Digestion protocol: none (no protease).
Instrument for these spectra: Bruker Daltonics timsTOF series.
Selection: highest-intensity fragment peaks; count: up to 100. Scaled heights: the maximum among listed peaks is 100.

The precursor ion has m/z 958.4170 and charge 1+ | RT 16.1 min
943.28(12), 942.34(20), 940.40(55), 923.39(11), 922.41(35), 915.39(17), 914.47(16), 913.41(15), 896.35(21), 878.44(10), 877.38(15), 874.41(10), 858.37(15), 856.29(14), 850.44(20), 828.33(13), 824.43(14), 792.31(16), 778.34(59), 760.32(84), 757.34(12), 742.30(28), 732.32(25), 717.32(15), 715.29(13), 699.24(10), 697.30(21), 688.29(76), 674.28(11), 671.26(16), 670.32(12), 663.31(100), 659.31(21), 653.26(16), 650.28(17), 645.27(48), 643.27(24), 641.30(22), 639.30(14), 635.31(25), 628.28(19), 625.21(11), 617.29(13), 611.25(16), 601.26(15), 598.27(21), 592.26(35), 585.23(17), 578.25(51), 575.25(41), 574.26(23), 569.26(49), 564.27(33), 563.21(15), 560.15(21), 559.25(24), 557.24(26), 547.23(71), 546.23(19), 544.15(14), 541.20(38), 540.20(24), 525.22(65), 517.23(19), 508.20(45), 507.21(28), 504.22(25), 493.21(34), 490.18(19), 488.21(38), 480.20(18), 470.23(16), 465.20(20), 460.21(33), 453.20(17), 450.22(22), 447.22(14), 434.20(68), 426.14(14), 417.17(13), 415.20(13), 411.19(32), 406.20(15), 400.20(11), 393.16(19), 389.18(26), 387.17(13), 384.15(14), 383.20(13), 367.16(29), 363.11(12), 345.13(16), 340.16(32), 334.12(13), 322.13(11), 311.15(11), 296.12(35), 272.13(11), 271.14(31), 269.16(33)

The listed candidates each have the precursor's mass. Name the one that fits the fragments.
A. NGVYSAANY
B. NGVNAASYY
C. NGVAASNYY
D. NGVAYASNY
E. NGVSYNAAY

The answer is A.

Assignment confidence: 98%
Labelled peaks: b3 (271.14), y2 (296.12), int(YSA) (322.13), y3 (367.16), a4 (406.20), b4-NH3 (417.17), b4 (434.20), y5-H2O (507.21), y5-NH3 (508.20), y5 (525.22), a6 (564.27), b6-H2O (574.26), b6-NH3 (575.25), b6 (592.26), a7 (635.31), b7 (663.31), y6-NH3 (671.26), y6 (688.29), b8-NH3 (760.32), precursor-H2O (940.40)